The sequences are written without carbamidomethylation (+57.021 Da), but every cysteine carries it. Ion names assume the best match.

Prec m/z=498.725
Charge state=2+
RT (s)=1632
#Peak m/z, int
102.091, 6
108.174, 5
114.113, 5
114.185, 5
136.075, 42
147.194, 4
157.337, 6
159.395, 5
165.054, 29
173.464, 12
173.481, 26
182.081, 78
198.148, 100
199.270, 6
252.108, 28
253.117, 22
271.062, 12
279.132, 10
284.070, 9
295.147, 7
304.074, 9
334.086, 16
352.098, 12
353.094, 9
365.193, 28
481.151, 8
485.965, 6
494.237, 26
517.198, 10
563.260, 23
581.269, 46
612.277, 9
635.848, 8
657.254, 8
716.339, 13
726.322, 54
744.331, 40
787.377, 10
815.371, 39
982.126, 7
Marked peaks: y_1 +Y (182.081), y_2 +A (253.117), b_2 +NH (252.108), b_3 +L (365.193), b_4 +E (494.237), b_5 +S (581.269), b_6 +Y (744.331), b_7 +A (815.371), b_5-H2O (563.260), b_6-H2O (726.322), a_6 (716.339), a_7 (787.377), immonium Y (136.075)
Best candidate: NHLESYAY
Chance of being right: 0.99
Mods: none | Formula: C45H61N11O15 | Matched intensity: 56% | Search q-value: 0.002 | Specificity: one end was not made by the enzyme | Residues whose order the peaks leave open: N1-H2

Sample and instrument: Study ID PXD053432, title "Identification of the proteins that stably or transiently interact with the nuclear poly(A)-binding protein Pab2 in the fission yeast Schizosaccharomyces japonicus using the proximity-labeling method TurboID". Species of origin: Schizosaccharomyces japonicus. The sample: material: vegetative cells; genotype: parental strain (untagged); treatment: no bait (parental control); extract: streptavidin enrichment of biotinylated proteins. enzyme=trypsin. The fragmentation method was HCD, and the measurements were made on Orbitrap Fusion.